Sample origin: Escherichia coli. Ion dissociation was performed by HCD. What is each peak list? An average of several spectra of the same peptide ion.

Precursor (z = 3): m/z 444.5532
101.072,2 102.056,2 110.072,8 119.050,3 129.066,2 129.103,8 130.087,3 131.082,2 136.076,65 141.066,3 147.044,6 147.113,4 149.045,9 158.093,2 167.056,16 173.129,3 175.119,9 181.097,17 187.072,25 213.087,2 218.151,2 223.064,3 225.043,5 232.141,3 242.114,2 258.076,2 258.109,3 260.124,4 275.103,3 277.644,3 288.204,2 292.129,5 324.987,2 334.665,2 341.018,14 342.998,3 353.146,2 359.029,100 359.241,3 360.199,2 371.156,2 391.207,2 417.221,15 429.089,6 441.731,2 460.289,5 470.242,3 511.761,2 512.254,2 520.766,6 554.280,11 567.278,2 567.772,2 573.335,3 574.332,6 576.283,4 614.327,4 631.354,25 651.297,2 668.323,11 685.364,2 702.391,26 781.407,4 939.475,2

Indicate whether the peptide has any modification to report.
Nope.

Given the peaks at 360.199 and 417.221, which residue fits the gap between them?
Delta = 57.022; match: glycine (G) (residue mass 57.021).

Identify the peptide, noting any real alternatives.
  YQTGTLNHGQGR | almost certain, 99%

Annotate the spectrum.
y1+ at 175.12, y2+ at 232.14, y3+ at 360.20, y4+ at 417.22, y5+ at 554.28, y5++ at 277.64, y6+ at 668.32, y6++ at 334.67, y7+ at 781.41, y7++ at 391.21, y8++ at 441.73, y9+ at 939.48, y9++ at 470.24, y10++ at 520.77, b2+ at 292.13, y1-NH3+ at 158.09, y6-NH3+ at 651.30, y10-H2O++ at 511.76, y10-NH3++ at 512.25, y11-NH3++ at 576.28, b2-NH3+ at 275.10, internal TGT-H2O at 242.11, internal TGT at 260.12, imm. Q at 101.07, imm. H at 110.07, imm. Y at 136.08